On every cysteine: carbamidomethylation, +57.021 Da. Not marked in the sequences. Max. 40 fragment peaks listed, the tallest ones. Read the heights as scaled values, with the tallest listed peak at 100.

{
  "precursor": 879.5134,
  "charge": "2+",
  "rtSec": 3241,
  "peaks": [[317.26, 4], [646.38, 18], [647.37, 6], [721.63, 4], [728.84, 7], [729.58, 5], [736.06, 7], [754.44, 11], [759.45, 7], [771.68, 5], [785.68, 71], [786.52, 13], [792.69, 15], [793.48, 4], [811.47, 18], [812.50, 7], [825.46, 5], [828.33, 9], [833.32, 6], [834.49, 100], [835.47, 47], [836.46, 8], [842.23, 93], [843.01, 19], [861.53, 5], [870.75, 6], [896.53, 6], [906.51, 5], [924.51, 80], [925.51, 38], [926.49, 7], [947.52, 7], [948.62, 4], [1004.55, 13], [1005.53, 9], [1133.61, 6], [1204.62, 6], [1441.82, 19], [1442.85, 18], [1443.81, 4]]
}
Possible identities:
- VVELLAEGIPAHVIQLG | 0.99
Molecular formula: C81H136N20O23; Theoretical neutral mass: 1757.0087 Da; Precursor mass error: +2.0 ppm; Matched intensity: 78%; Bonds covered: 8 of 16; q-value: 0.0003; Termini: one end was not made by the enzyme
Peaks accounted for: 834.49 [y8], 842.23 [b16^2+], 924.51 [b9], 785.68 [b15^2+], 835.47 [y8 M+1], 925.51 [b9 M+1], 1441.82 [b14], 1442.85 [b14 M+1], 811.47 [b8], 1004.55 [y10], 754.44 [b7], 1005.53 [y10 M+1], 947.52 [y9], 812.50 [b8 M+1], 896.53 [a9], 1204.62 [y12], 1133.61 [y11], 906.51 [b9-H2O], 317.26 [y3], 948.62 [y9 M+1]

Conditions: Recorded for this sample: run type: standard; material: synthetic tryptic peptide pool. Spectra were acquired by CID fragmentation; the instrument was Orbitrap Fusion ETD. Expect fragment mass errors of up to 0.5 m/z. Sample: chemically synthesised peptides.